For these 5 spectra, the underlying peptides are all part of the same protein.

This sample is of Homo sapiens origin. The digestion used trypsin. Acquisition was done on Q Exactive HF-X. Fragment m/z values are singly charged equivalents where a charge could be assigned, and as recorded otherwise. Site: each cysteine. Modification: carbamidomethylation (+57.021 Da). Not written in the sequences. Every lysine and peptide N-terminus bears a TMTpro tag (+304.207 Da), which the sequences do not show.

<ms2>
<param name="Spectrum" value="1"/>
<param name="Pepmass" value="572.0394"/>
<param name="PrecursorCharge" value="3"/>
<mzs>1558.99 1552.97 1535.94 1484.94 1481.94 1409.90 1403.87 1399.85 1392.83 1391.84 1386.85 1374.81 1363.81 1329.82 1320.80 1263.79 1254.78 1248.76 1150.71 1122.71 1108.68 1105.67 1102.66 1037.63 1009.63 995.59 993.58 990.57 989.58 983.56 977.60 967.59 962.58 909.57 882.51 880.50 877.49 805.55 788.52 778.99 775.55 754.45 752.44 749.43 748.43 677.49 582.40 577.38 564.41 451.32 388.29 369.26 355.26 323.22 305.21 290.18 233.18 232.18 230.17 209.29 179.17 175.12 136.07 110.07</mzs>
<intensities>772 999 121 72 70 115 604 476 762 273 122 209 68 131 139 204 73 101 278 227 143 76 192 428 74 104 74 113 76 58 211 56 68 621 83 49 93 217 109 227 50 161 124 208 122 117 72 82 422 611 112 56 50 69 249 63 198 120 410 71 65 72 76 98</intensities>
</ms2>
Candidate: KGDQILK
Estimated probability: 0.99
Fragment annotation:
* 305.21 = intact tag
* 369.26 = b1²⁺
* 451.32 = y1
* 564.41 = y2
* 677.49 = y3
* 788.52 = y4-NH3
* 805.55 = y4
* 909.57 = b3
* 977.60 = y6
* 1009.63 = a4
* 1037.63 = b4
* 1122.71 = a5
* 1150.71 = b5
* 1263.79 = b6

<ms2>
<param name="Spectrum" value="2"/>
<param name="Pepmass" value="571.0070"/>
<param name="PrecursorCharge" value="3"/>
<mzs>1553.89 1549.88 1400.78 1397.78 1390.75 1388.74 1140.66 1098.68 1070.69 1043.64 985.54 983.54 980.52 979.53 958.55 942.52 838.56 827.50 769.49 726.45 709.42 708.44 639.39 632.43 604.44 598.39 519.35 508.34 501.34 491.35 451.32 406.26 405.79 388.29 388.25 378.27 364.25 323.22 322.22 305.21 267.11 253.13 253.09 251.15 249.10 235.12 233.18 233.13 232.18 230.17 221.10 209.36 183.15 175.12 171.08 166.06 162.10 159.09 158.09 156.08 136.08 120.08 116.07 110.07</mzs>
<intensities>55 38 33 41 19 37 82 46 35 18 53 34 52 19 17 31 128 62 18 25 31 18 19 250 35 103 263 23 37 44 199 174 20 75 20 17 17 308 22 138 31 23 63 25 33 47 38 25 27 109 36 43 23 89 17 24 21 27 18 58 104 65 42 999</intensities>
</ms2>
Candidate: TIIHDTQFK
Estimated probability: 0.99
Fragment annotation:
* 110.07 = Imm-H
* 120.08 = Imm-F
* 251.15 = int IH
* 253.09 = int HD
* 305.21 = intact tag
* 378.27 = a1
* 406.26 = b1
* 451.32 = y1
* 491.35 = a2
* 501.34 = b2-H2O
* 519.35 = b2
* 598.39 = y2
* 604.44 = a3
* 632.43 = b3
* 708.44 = y3-H2O
* 709.42 = y3-NH3
* 726.45 = y3
* 769.49 = b4
* 827.50 = y4
* 942.52 = y5

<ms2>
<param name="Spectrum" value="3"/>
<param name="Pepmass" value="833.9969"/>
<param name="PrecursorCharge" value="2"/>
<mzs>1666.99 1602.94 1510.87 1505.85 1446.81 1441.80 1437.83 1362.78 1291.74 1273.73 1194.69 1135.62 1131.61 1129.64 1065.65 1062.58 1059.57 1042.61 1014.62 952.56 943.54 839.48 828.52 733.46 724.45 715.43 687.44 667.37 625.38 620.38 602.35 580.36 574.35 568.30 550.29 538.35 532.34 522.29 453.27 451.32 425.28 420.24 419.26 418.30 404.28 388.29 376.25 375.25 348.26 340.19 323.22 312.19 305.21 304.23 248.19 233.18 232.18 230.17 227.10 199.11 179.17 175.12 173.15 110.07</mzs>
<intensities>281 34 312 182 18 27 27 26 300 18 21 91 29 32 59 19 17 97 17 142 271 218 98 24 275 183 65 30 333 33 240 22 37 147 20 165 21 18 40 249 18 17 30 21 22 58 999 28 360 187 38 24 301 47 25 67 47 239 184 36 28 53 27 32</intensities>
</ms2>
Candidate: APEIIDVSSK
Estimated probability: 0.99
Fragment annotation:
* 199.11 = int PE-CO
* 227.10 = int PE
* 305.21 = intact tag
* 340.19 = int PEI
* 348.26 = a1
* 376.25 = b1
* 420.24 = y5²⁺
* 451.32 = y1
* 453.27 = int PEII
* 538.35 = y2
* 568.30 = int PEIID
* 574.35 = a3
* 602.35 = b3
* 625.38 = y3
* 667.37 = int PEIIDV
* 687.44 = a4
* 715.43 = b4
* 724.45 = y4
* 828.52 = b5
* 839.48 = y5
* 943.54 = b6
* 952.56 = y6
* 1014.62 = a7
* 1042.61 = b7
* 1065.65 = y7
* 1129.64 = b8
* 1194.69 = y8
* 1273.73 = y9-H2O
* 1291.74 = y9
* 1666.99 = p

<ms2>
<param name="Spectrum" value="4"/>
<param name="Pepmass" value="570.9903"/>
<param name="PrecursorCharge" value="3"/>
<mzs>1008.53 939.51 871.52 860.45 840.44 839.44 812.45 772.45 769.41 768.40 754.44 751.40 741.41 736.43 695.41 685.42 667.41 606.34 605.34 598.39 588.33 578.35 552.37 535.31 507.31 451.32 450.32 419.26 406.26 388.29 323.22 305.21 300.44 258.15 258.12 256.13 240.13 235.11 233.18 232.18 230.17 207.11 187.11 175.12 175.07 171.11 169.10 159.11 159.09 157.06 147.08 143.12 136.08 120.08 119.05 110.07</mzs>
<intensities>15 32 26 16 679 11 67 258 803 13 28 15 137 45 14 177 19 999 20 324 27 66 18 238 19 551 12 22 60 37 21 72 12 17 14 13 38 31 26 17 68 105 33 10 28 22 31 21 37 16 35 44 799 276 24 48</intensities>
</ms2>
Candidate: TEAYAVSSFK
Estimated probability: 0.99
Fragment annotation:
* 120.08 = Imm-F
* 136.08 = Imm-Y
* 143.12 = int AV-CO
* 147.08 = int SS-CO
* 157.06 = int SS-H2O
* 159.11 = int VS-CO
* 169.10 = int VS-H2O
* 171.11 = int AV
* 175.07 = int SS
* 187.11 = int VS
* 207.11 = int AY-CO
* 235.11 = int AY
* 240.13 = int AVS-H2O
* 258.15 = int AVS
* 305.21 = intact tag
* 406.26 = b1
* 451.32 = y1
* 507.31 = a2
* 535.31 = b2
* 578.35 = a3
* 588.33 = b3-H2O
* 598.39 = y2
* 606.34 = b3
* 667.41 = y3-H2O
* 685.42 = y3
* 741.41 = a4
* 751.40 = b4-H2O
* 754.44 = y4-H2O
* 769.41 = b4
* 772.45 = y4
* 812.45 = a5
* 840.44 = b5
* 871.52 = y5
* 939.51 = b6
* 1008.53 = b7-H2O

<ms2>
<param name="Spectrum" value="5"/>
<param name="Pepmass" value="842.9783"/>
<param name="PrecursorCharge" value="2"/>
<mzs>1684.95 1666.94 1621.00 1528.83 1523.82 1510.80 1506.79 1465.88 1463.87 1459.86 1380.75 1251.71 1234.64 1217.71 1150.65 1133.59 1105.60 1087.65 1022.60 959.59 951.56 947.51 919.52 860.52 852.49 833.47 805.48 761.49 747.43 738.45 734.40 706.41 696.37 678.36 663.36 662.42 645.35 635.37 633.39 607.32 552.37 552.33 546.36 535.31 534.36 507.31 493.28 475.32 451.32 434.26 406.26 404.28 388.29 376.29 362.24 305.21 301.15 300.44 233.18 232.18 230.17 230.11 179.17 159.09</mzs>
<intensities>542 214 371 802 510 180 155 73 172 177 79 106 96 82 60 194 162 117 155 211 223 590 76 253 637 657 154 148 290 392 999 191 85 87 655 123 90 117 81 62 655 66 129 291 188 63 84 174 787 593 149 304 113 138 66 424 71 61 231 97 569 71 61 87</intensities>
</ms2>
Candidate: ETQAVNWTK
Estimated probability: 0.99
Fragment annotation:
* 159.09 = Imm-W
* 230.11 = int TQ
* 301.15 = int TQA
* 305.21 = intact tag
* 406.26 = a1
* 434.26 = b1
* 451.32 = y1
* 507.31 = a2
* 534.36 = y2-H2O
* 535.31 = b2
* 552.37 = y2
* 635.37 = a3
* 645.35 = b3-H2O
* 663.36 = b3
* 706.41 = a4
* 734.40 = b4
* 738.45 = y3
* 805.48 = a5
* 833.47 = b5
* 852.49 = y4
* 919.52 = a6
* 947.51 = b6
* 951.56 = y5
* 1022.60 = y6
* 1105.60 = a7
* 1133.59 = b7
* 1150.65 = y7
* 1234.64 = b8
* 1251.71 = y8
* 1684.95 = p

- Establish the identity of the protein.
  Titin (TTN, Q8WZ42).